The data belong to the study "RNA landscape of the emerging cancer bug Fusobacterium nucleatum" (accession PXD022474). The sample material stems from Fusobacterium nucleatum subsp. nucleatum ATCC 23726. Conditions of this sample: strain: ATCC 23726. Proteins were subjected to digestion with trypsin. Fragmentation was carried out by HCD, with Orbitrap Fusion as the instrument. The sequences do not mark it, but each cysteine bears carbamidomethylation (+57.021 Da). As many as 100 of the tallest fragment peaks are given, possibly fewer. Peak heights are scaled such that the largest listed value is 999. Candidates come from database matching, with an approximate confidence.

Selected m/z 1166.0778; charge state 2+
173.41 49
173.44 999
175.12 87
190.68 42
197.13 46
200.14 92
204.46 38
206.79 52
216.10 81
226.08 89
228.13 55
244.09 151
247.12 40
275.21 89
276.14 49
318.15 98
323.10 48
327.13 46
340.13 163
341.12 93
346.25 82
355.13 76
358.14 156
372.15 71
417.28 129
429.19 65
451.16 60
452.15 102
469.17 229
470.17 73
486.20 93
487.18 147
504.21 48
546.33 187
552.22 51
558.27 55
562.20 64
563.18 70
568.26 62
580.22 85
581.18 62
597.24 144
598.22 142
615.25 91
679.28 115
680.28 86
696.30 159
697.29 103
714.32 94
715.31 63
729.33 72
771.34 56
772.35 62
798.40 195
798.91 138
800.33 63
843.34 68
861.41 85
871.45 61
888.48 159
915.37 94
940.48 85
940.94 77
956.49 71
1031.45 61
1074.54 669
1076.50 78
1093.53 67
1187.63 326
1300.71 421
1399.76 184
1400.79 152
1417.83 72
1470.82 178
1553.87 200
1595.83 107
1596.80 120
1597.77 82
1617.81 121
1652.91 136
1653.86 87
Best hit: ENNEQVM[+15.9949]AVLIGENLDEAAKK
Confidence: 99%
Other candidates: none found
Mods: oxidation on M7 | Elemental formula: C97H163N27O37S | Monoisotopic mass: 2330.1424 Da | Precursor error: -0.6 ppm | Share of listed intensity explained: 42% | Cleavages seen: 11 of 20 | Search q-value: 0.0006 | Neutral mass: 2330.141 Da | Residues whose order the peaks leave open: E1-N2, N3-E4, Q5-M7, A8-V9, G12-E13, N14-D16
Explained peaks:
m/z 200.14: internal AK
m/z 216.10: a2+
m/z 226.08: b2-H2O+
m/z 228.13: internal QV
m/z 244.09: b2+
m/z 275.21: y2+
m/z 318.15: internal VM[+15.9949]A
m/z 340.13: b3-H2O+
m/z 346.25: y3+
m/z 372.15: internal NEQ
m/z 417.28: y4+
m/z 469.17: b4-H2O+
m/z 486.20: internal NNEQ
m/z 487.18: b4+
m/z 546.33: y5+
m/z 598.22: b5-NH3+
m/z 696.30: b6-H2O+
m/z 843.34: b7-H2O+
m/z 871.45: y8-NH3+
m/z 888.48: y8+
m/z 915.37: b8-NH3+
m/z 1031.45: b9+
m/z 1074.54: y10+
m/z 1187.63: y11+
m/z 1300.71: y12+
m/z 1470.82: y14+